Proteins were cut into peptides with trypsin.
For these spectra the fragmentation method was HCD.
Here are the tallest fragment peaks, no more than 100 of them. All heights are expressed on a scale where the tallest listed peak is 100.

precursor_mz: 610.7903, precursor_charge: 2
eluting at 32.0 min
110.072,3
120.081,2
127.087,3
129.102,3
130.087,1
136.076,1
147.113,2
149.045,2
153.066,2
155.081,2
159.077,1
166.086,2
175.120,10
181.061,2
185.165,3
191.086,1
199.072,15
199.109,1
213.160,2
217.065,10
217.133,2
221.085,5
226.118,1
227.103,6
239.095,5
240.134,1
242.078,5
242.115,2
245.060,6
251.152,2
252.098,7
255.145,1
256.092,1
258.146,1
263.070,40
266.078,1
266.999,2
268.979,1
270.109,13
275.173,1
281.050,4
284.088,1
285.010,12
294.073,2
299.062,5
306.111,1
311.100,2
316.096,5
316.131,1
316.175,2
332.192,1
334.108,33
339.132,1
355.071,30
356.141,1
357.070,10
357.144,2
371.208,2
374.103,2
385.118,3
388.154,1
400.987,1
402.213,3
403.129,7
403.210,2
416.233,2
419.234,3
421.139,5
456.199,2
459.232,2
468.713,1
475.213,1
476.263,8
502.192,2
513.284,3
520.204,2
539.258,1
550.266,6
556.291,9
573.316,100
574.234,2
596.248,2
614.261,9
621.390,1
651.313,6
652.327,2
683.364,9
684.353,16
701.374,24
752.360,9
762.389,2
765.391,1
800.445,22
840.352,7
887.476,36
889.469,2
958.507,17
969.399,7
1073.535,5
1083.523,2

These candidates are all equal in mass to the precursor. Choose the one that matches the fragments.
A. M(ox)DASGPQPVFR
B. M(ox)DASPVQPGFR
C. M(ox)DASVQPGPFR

It's C: M(ox)DASVQPGPFR.

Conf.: 0.99
Matched peaks:
120.081 immonium F
127.087 internal-PG-CO
155.081 internal-PG
159.077 internal-AS
175.120 y1
199.072 b2-CH4SO
226.118 internal-QP
240.134 internal-ASV-H2O
245.060 b2-H2O
258.146 internal-ASV
263.070 b2
270.109 b3-CH4SO
306.111 a3
316.096 b3-H2O
334.108 b3
357.144 b4-CH4SO
402.213 y3-NH3
403.129 b4-H2O
421.139 b4
459.232 y4-NH3
476.263 y4
502.192 b5-H2O
520.204 b5
556.291 y5-NH3
573.316 y5
684.353 y6-NH3
701.374 y6
800.445 y7
887.476 y8
958.507 y9
1073.535 y10